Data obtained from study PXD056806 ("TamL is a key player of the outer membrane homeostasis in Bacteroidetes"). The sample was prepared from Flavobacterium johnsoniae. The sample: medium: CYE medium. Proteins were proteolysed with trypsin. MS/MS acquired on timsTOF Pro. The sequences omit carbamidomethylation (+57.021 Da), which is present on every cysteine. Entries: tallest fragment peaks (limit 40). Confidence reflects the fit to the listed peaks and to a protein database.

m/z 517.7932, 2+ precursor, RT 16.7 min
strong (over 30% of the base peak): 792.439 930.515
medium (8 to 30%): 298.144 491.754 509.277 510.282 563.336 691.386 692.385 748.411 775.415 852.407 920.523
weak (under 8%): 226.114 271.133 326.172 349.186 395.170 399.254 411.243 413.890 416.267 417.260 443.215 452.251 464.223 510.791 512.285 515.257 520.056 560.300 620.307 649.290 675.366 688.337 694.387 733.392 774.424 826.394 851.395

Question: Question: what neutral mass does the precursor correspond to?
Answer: From (m/z − 1.00728) × 2 we get 1033.572 Da.

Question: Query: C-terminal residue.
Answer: Arginine (R)

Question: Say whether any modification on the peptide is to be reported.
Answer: Negative.

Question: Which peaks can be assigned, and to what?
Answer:
792.439 → y6
920.523 → y7
563.336 → y4
509.277 → precursor-NH3 2+
691.386 → y5
775.415 → y6-NH3
416.267 → y3
452.251 → y7-NH3 2+
226.114 → b2-NH3
774.424 → y6-H2O

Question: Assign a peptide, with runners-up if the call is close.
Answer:
* NKTQFQIR, 99%

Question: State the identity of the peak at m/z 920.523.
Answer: m/z 920.523 = y7; the last 7 residues (KTQFQIR), charge 1+.

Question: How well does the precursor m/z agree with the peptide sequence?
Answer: The calculated value is m/z 517.7907, and the resulting error is +4.8 ppm.

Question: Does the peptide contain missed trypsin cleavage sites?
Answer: The missed-cleavage count is 1, with no cut after K2.

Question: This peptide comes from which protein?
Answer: Uncharacterized protein (SAMN05444388_104204, A0A1M5MLQ4), residues 102 to 109 (shared; other genes: 1).